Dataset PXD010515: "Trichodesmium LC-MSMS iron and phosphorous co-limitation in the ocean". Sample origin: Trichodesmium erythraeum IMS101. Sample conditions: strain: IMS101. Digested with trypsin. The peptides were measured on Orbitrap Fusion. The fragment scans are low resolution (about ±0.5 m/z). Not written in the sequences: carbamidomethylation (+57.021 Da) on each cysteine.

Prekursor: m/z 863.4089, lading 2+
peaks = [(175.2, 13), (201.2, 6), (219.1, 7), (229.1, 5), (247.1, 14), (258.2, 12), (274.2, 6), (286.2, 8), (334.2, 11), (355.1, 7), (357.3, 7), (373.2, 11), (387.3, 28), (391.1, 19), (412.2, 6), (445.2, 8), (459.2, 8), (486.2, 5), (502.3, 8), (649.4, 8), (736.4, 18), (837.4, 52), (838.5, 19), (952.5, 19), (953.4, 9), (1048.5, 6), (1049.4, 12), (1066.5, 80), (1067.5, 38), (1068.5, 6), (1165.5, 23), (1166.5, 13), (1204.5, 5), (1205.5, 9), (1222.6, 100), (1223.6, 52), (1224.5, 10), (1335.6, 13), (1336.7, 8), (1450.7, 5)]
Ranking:
1. GSMDLGVNDTSFDLVR [very strong]
Mods: none
Calculated mass: 1724.8039 Da
Share of listed intensity explained: 87%
Backbone bonds with an ion: 13 of 15
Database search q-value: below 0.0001
Source protein: Nitrogenase molybdenum-iron protein beta chain (nifK, O84930)
Protein positions: 497-512
Species: Trichodesmium erythraeum
Precursor neutral mass: 1724.803 Da
Peak labels:
175.2	y1+
274.2	y2+
387.3	y3+
502.3	y4+
649.4	y5+
736.4	y6+
837.4	y7+
952.5	y8+
1066.5	y9+
1165.5	y10+
1222.6	y11+
1335.6	y12+
1450.7	y13+
391.1	b4+
1224.5	b12+
1048.5	y9-H2O+
1204.5	y11-H2O+
1205.5	y11-NH3+
258.2	b3-H2O+
373.2	b4-H2O+
486.2	b5-H2O+
1049.4	y9-NH3+ or a11+
838.5	y7+ isotope
953.4	y8+ isotope
1067.5	y9+ isotope
1166.5	y10+ isotope
1223.6	y11+ isotope
1336.7	y12+ isotope